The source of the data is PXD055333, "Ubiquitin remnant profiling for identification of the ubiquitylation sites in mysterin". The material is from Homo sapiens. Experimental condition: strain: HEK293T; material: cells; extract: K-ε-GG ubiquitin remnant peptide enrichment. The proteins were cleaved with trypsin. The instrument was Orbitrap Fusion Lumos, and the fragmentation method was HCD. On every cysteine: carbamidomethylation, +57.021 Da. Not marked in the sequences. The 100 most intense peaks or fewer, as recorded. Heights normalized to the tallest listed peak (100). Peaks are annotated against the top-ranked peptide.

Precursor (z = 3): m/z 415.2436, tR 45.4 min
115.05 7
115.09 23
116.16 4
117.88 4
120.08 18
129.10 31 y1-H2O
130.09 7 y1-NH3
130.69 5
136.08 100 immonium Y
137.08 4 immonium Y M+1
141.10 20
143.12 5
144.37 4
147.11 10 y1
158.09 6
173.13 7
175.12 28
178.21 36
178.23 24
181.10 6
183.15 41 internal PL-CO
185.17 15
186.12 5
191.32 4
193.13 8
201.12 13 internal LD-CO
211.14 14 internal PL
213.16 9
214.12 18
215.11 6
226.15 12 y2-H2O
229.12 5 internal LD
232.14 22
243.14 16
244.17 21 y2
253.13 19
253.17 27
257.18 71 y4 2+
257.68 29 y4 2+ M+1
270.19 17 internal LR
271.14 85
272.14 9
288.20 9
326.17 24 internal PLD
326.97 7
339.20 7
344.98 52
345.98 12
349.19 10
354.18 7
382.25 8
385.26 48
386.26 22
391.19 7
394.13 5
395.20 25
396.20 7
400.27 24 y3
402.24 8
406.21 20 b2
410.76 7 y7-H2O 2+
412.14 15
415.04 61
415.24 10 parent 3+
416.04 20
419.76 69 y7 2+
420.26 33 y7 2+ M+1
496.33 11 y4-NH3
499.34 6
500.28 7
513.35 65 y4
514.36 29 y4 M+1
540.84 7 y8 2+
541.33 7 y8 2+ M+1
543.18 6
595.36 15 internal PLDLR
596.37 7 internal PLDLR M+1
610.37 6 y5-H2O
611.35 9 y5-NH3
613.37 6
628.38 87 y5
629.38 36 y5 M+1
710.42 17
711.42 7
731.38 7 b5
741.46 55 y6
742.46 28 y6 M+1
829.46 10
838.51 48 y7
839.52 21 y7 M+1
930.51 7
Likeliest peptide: YK[GG]PLDLRPK (99%)
PTMs: a diglycine remnant of ubiquitin on K2
Formula: C57H94N16O15
Monoisotopic mass: 1242.7085 Da
Precursor error: +0.4 ppm
Share of listed intensity explained: 54%
Protein match: Large ribosomal subunit protein uL29 (RPL35, P42766)
Protein positions: 78-86
Measured neutral mass: 1242.709 Da
Order not fixed by the main ion series: none